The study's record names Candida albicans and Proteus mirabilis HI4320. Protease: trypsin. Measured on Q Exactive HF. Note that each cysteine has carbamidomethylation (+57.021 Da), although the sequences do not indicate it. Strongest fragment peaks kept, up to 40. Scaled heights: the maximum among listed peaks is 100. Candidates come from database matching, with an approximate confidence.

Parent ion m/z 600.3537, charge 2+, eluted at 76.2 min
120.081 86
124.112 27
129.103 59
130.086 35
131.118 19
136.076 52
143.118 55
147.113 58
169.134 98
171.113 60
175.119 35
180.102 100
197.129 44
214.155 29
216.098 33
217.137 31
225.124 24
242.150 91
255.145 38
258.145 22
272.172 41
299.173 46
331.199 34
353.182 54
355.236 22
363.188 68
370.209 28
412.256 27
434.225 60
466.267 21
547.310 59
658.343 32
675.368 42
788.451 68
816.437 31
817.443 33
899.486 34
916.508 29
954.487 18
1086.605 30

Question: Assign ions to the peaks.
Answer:
y1 +K: 147.113
y3 +SE: 363.188
y4 +A: 434.225
y5 +L: 547.310
y6 +Q: 675.368
y7 +L: 788.451
y8 +Q: 916.508
b2 +IG: 171.113
b4 +IQ: 412.256
y1-H2O: 129.103
y1-NH3: 130.086
y2-H2O: 258.145
y6-NH3: 658.343
y8-NH3: 899.486
a2: 143.118
internal GIQ: 299.173
internal IQL: 355.236
internal QLQ: 370.209

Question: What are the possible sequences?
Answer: IGIQLQLASEK
Match confidence: very high
Could also be: none

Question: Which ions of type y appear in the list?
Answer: y1, y3, y4, y5, y6, y7 and y8.

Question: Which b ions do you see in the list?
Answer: b2 and b4.

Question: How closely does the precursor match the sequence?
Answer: Referenced to the computed m/z of 600.3533, the error is +0.6 ppm.